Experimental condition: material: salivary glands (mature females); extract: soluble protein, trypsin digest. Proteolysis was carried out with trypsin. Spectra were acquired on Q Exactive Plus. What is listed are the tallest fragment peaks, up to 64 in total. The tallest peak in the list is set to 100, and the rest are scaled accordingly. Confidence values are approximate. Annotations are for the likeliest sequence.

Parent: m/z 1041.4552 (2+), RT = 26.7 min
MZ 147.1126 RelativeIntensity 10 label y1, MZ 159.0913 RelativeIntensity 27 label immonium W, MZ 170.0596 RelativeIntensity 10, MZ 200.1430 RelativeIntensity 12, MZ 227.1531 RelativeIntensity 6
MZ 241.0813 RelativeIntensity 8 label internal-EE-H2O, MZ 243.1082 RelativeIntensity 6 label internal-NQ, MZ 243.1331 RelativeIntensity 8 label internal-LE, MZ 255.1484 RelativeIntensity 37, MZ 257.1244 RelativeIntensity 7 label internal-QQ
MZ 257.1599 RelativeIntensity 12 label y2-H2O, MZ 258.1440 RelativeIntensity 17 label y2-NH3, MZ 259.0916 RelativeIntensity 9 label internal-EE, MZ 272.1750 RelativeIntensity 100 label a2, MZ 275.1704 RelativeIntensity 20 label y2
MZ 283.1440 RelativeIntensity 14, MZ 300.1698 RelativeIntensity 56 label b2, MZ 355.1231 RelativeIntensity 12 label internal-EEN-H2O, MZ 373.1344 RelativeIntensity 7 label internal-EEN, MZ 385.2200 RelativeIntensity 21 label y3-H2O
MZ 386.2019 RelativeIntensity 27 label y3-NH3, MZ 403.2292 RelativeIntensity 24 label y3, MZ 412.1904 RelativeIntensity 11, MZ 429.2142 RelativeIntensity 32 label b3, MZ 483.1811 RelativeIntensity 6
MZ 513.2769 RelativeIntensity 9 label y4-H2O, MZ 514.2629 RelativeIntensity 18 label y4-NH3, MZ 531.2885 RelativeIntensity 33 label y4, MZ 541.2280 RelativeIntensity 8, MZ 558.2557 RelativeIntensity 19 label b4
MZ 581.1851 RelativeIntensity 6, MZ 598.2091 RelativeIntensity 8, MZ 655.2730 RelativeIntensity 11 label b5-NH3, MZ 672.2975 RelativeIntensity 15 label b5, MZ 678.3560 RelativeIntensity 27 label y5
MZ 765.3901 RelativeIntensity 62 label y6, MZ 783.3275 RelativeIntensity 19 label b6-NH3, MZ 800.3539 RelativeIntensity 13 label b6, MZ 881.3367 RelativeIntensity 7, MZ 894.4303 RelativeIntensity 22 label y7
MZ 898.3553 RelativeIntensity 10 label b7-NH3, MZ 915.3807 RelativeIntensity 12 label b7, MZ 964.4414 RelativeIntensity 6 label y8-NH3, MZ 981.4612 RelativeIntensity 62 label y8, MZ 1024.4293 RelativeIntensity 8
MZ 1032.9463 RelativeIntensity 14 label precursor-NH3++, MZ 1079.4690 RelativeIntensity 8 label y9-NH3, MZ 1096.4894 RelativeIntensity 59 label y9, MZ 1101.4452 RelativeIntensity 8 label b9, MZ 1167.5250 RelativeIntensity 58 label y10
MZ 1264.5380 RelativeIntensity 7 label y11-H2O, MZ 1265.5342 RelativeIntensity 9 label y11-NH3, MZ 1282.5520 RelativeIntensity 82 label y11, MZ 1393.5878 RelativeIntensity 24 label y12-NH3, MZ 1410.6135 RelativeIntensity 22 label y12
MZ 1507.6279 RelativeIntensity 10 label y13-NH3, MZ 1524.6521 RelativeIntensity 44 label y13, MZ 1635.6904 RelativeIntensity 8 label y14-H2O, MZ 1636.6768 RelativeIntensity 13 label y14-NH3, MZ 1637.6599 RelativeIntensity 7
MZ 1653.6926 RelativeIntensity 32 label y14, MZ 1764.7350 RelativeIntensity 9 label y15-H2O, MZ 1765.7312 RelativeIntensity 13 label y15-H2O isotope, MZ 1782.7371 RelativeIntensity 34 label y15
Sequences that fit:
1. WLEENQDADSESFQQQK 99%
PTMs: none; Elemental formula: C88H128N24O35; Theoretical neutral mass: 2080.8974 Da; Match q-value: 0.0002